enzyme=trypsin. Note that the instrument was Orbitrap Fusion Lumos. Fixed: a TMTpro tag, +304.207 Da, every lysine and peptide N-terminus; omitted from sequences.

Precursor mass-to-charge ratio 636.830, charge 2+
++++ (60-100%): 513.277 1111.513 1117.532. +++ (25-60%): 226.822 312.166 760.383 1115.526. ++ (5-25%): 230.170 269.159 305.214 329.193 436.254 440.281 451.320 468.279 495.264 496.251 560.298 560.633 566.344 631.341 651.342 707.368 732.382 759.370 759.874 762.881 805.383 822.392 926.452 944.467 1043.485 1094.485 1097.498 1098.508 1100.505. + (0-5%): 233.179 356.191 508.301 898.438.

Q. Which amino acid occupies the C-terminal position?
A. The residue is arginine (R).

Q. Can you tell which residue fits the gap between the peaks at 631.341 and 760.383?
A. The gap is 129.042, which matches glutamate (E), residue mass 129.043.

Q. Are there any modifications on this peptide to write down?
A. No modification to report.

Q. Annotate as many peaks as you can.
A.
- 513.277: y5
- 760.383: b3
- 312.166: y3-NH3
- 468.279: b1
- 329.193: y3
- 631.341: b2
- 805.383: y7
- 944.467: b5
- 496.251: y5-NH3
- 305.214: whole tag
- 440.281: a1
- 495.264: y5-H2O
- 732.382: a3
- 926.452: b5-H2O

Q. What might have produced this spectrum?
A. YYEPSPGR
How sure: 95%

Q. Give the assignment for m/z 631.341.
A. m/z 631.341 is identified as b2, representing the first 2 residues (YY), charge 1+.